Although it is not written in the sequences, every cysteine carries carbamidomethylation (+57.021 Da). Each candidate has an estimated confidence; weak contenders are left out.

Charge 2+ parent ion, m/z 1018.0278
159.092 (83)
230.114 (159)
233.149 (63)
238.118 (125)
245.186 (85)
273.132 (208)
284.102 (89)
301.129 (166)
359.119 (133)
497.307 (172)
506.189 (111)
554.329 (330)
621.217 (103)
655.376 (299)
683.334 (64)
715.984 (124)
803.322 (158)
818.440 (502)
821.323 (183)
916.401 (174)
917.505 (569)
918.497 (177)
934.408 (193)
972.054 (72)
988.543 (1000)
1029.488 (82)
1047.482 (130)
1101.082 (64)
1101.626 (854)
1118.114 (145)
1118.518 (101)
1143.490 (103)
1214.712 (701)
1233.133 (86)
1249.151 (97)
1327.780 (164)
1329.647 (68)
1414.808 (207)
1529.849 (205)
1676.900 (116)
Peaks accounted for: y5 = 497.307, y6 +G = 554.329, y7 +T = 655.376, y8 +Y = 818.440, y9 +V = 917.505, y10 +A = 988.543, y11 +L = 1101.626, y12 +L = 1214.712, y13 +L = 1327.780, y14 +S = 1414.808, y15 +D = 1529.849, y16 +F = 1676.900, b4 = 359.119, b5 +F = 506.189, b6 +D = 621.217, b8 +SL = 821.323, b9 +L = 934.408, b10 +L = 1047.482, b11 +A = 1118.518, b8-H2O = 803.322, b9-H2O = 916.401, b10-H2O = 1029.488
First choice: DGGEFDSLLLAVYTGPGPVK, 99%
Modified residues: none | Elemental formula: C93H143N21O30 | Precursor error: +4.9 ppm | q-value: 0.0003 | Source protein: Enteropeptidase (Tmprss15, P97435) | Position in protein: 629-648 | Observed mass: 2034.041 Da

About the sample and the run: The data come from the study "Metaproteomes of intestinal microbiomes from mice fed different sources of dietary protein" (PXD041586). Study of how the source of dietary protein changes gut microbiota composition and function in mice, using metaproteomics of fecal samples. Conventional and germ-free C57BL/6J mice were fed a series of defined diets (soy, casein, brown rice, yeast, pea, egg white protein at 20% or 40%) for one week each, with feces collected at the end of each week. Sample conditions: strain: C57BL/6J; material: feces; treatment: 20% casein protein diet. The protein sample was treated with trypsin for digestion. Setup: Q Exactive HF, HCD.